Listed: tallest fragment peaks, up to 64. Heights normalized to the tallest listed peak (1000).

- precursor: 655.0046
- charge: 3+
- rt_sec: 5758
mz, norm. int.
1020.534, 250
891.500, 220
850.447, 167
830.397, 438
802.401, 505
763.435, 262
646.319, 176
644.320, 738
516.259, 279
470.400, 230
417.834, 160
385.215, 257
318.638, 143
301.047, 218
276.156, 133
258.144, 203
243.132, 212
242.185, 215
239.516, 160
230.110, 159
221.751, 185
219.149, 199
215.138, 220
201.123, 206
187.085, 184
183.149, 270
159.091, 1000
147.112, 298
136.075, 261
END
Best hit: RLDMQWLEQNFILEK 0.99
Mods: none; Monoisotopic mass: 1962.0033 Da; Precursor mass error: -5.8 ppm; Explained intensity: 63%; Bond coverage: 9 of 14; Protein match: Guanylate kinase (gmk, A0A0K2GC13); Residues: 211-225; Observed mass: 1961.992 Da; Residues the ladder does not order: R1-D3, N10-L13
Peak identities: 147.112 = y(1) | 159.091 = W immonium | 215.138 = int LE-CO | 243.132 = int LE | 258.144 = y(2)-H2O | 276.156 = y(2) | 385.215 = b(3) | 516.259 = b(4) | 644.320 = b(5) | 763.435 = y(6) | 802.401 = a(6) | 830.397 = b(6) | 891.500 = y(7) | 1020.534 = y(8)

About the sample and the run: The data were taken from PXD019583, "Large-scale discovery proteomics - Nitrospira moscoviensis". Material from Nitrospira moscoviensis was analysed. The sample: run type: fraction series; strain: M-1; genome: NZ_CP011801.1; material: cells; medium: NOB mineral salts medium with nitrite; setting: membrane bioreactor, steady state; extract: soluble protein fraction, high pH reversed-phase fractionated; fraction: high pH fraction 7. Peptides were produced with trypsin as the protease. Instrument = Q Exactive.